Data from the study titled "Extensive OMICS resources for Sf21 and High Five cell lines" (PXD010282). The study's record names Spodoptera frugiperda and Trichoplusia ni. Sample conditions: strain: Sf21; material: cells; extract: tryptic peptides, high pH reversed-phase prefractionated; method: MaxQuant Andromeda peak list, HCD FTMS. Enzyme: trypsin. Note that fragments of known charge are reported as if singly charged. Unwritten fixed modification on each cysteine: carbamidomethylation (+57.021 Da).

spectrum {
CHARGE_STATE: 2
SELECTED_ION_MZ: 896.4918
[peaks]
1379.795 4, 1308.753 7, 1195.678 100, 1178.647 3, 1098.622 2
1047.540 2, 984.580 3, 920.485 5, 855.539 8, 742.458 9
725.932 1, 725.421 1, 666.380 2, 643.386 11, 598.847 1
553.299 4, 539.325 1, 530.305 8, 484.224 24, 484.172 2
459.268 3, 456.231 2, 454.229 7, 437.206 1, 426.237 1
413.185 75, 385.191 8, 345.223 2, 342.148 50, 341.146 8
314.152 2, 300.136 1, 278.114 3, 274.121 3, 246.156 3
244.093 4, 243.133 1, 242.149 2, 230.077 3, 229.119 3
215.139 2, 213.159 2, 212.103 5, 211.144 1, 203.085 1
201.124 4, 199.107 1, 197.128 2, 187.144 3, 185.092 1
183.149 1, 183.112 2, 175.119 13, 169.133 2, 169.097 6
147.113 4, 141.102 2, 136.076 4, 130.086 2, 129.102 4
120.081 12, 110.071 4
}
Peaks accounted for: y(1) at 175.119, y(2) at 246.156, y(3) at 345.223, y(4) at 459.268, y(5) at 530.305, y(6) at 643.386, y(7) at 742.458, y(8) at 855.539, y(9) at 984.580, y(10) at 1098.622, y(11) at 1195.678, y(12) at 1308.753, y(13) at 1379.795, y(14)²⁺ at 725.932, b(3) at 342.148, b(4) at 413.185, b(5) at 484.224, y(7)-NH3 at 725.421, y(11)-NH3 at 1178.647, a(2) at 183.112, a(3) at 314.152, a(4) at 385.191, internal LP-CO at 183.149, internal MA at 203.085, internal LP at 211.144, internal PN at 212.103, internal LV at 213.159, internal EL-CO at 215.139, internal EL at 243.133, internal NE at 244.093, internal MAA at 274.121, internal PNE at 341.146, internal LPNE at 454.229, internal PNELV at 553.299, internal PNELVI at 666.380
Leading candidate: [Gln->pyro-Glu]-QVMAALPNELVIANVAR
Conf.: 99%
Mods: cyclisation to pyroglutamate on the N-terminus | Calculated mass: 1790.9713 Da | Backbone bonds with an ion: 14 of 16 | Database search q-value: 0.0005 | Measured neutral mass: 1790.969 Da | Residues the ladder does not order: Q1-M3